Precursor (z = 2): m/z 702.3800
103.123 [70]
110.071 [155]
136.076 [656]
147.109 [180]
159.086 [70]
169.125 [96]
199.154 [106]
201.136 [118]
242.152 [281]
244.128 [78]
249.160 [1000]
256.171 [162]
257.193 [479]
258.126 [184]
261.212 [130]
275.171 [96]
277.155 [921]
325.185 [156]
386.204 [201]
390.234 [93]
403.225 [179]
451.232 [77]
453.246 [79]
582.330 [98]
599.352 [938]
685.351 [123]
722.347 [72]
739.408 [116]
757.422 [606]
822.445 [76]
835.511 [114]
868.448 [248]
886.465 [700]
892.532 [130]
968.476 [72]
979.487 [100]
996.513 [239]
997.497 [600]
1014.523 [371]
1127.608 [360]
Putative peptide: YLIQEGTPVQQK 99%
Modifications: none
Formula: C63H102N16O20
Explained intensity: 73%
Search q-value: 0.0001
Neutral mass: 1402.745 Da
Annotated peaks: 275.171 y2; 599.352 y5; 757.422 y7; 886.465 y8; 1014.523 y9; 1127.608 y10; 277.155 b2; 386.204 y3-NH3; 582.330 y5-NH3; 739.408 y7-H2O; 868.448 y8-H2O; 996.513 y9-H2O; 997.497 y9-NH3; 249.160 a2; 242.152 int. IQ; 325.185 int. PVQ; 453.246 int. PVQQ; 136.076 imm. Y

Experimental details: The peptides result from digestion with trypsin.